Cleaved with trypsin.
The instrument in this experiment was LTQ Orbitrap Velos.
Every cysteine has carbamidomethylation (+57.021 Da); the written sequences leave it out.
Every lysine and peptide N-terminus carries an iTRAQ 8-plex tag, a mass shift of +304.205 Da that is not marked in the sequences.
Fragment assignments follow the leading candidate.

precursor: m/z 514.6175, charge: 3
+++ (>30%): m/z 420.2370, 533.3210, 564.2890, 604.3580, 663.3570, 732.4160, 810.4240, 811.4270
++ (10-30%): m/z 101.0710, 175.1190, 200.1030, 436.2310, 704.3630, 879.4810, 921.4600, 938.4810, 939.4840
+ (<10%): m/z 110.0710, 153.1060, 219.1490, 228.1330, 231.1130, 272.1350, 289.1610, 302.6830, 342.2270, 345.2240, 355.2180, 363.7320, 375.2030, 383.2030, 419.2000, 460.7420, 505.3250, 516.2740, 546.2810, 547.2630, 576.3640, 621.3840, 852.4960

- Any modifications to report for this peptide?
  Nope.

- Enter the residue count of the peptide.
  Number of residues: 10.

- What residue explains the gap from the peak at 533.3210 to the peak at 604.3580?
  The match is alanine (A): gap 71.0370, residue mass 71.0371.

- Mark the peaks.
  175.1190 is y1+, 289.1610 is y2+, 436.2310 is y3+, 564.2890 is y4+, 663.3570 is y5+, 810.4240 is y6+, 938.4810 is y7+, 420.2370 is b1+, 533.3210 is b2+, 604.3580 is b3+, 732.4160 is b4+, 879.4810 is b5+, 272.1350 is y2-NH3+, 419.2000 is y3-NH3+, 547.2630 is y4-NH3+, 921.4600 is y7-NH3+, 505.3250 is a2+, 576.3640 is a3+, 200.1030 is internal AQ, 228.1330 is internal VQ, 375.2030 is internal QFV, 101.0710 is Q immonium, 811.4270 is y6+ isotope

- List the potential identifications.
  DIAQFVQFNR
Assignment confidence: 0.99

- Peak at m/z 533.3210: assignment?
  The ion observed at m/z 533.3210 is b2+. It represents the first 2 residues (DI), charge 1+.

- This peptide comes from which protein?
  VWFA domain-containing protein (PTTT1_LOCUS25734, A0A8J9S693), residues 200 to 209.